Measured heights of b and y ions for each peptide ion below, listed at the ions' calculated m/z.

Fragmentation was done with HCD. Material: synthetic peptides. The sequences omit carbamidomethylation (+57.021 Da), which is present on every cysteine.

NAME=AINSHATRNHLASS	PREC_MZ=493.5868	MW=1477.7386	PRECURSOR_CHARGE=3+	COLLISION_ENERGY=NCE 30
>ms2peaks
(551.779,999) = b10 2+
(647.816,949) = y12 2+
(643.839,260) = b12 2+
(193.082,250) = y2
(608.321,250) = b11 2+
(185.128,230) = b2
(547.279,190) = y10 2+
(590.794,140) = y11 2+
(106.050,110) = y1
(687.355,100) = b13 2+
(704.358,90) = y13 2+
(299.171,60) = b3
(784.406,60) = y7
(956.491,60) = y9
(695.347,40) = b7
(885.454,40) = y8
(483.249,30) = b9 2+
(264.119,20) = y3

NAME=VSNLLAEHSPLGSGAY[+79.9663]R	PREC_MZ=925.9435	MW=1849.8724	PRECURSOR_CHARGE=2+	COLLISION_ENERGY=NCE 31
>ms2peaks
(900.398,999) = y8
(987.430,689) = y9
(1124.488,589) = y10
(1324.568,529) = y12
(951.489,350) = b9
(301.151,340) = b3
(414.235,310) = b4
(690.261,260) = y6
(864.457,250) = b8
(719.330,180) = y13 2+
(1253.531,180) = y11
(832.893,160) = y15 2+
(527.319,150) = b5
(662.788,150) = y12 2+
(1437.652,150) = y13
(562.748,130) = y10 2+
(175.119,120) = y1
(803.345,110) = y7
(876.409,110) = y16 2+
(546.207,90) = y4
(727.398,90) = b7
(598.356,80) = b6
(633.239,80) = y5
(775.872,80) = y14 2+
(1161.626,40) = b11
(187.108,30) = b2
(418.149,30) = y2

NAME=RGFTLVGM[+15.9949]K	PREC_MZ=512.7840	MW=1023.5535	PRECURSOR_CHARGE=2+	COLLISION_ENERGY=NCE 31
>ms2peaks
(731.420,999) = b7
(674.398,969) = b6
(575.330,619) = b5
(147.113,529) = y1
(351.170,390) = y3
(878.455,310) = b8
(294.148,160) = y2
(366.214,120) = b7 2+
(462.246,120) = b4
(450.238,70) = y4
(337.703,60) = b6 2+

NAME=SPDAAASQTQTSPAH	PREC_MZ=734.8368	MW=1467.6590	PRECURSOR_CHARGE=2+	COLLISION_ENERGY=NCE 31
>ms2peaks
(1027.480,999) = y10
(956.443,889) = y9
(324.167,799) = y3
(300.119,659) = b3
(1098.517,609) = y11
(371.156,599) = b4
(442.193,549) = b5
(156.077,529) = y1
(741.353,430) = y7
(957.427,310) = b10
(411.199,300) = y4
(513.230,280) = b6
(1169.555,280) = y12
(1284.582,260) = y13
(869.411,230) = y8
(512.246,220) = y5
(185.092,200) = b2
(691.321,200) = y14 2+
(640.305,100) = y6
(227.114,90) = y2
(1058.475,70) = b11
(514.244,50) = y10 2+